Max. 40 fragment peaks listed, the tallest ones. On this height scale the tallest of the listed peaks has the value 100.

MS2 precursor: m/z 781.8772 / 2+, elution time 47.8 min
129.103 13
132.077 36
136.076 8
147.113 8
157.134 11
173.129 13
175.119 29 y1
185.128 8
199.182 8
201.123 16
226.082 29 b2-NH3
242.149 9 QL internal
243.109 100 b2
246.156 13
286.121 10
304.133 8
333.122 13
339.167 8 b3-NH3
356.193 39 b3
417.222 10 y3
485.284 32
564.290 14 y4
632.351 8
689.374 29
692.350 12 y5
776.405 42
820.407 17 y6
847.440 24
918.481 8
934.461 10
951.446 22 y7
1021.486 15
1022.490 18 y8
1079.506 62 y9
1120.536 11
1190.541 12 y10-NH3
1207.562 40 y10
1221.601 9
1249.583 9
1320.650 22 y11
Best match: NQLQGAMQQFNQR
Conf.: 99%
Formula: C64H103N23O21S
Monoisotopic mass: 1561.7420 Da
Mass error: -1.4 ppm
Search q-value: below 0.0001
Source protein: NEDD4-like E3 ubiquitin-protein ligase WWP1 (WWP1, Q9H0M0)
Position in protein: 428-440

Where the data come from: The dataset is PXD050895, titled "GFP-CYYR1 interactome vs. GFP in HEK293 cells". The sample was sourced from Homo sapiens. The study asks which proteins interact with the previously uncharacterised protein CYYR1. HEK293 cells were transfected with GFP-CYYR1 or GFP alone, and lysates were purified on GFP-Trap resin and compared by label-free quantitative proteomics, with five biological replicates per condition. The sample: strain: HEK293; material: cell lysate; extract: GFP-Trap affinity pull-down. Digest: trypsin. The instrument was Q Exactive HF-X, and the fragmentation method was HCD.